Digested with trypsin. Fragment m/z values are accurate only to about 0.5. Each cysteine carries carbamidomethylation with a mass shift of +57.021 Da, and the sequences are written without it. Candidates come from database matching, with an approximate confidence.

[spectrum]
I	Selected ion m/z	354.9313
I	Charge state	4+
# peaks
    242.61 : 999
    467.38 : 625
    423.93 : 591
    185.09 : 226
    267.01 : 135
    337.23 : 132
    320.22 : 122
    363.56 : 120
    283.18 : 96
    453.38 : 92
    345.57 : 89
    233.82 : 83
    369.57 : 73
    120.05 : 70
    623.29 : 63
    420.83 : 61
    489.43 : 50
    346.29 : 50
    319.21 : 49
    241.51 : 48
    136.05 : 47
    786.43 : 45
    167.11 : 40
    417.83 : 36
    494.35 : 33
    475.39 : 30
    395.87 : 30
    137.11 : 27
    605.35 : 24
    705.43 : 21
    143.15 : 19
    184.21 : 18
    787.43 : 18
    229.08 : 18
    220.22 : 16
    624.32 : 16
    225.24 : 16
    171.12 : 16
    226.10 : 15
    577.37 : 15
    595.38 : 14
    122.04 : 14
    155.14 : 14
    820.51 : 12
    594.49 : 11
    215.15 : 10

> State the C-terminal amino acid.
Arginine (R).

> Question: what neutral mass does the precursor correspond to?
Computed: 1415.696 Da. Method: (m/z − 1.00728) × 4.

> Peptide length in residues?
Residue count: 11.

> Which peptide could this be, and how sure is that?
FYEHGALDYK[+8.0142]R[+10.0083]
Match confidence: near certain, 99%
Also possible: -

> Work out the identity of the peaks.
- 136.05: immonium Y
- 167.11: y1-18
- 185.09: y1
- 242.61: y3^2
- 283.18: a2
- 420.83: y7^2
- 423.93: y10^3
- 467.38: b8^2
- 489.43: y8^2
- 705.43: b6

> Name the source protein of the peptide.
Penicillin binding protein 2 (pbpB, A0A0H3KCS5), residues 118 to 128.

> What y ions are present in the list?
y1, y3, y7, y8 and y10.

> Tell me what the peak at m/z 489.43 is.
The identity of the m/z 489.43 peak is y8^2: the last 8 residues (HGALDYKR), charge 2+.

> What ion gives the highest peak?
The signal at m/z 242.61 is annotated y3^2: the last 3 residues (YKR), charge 2+.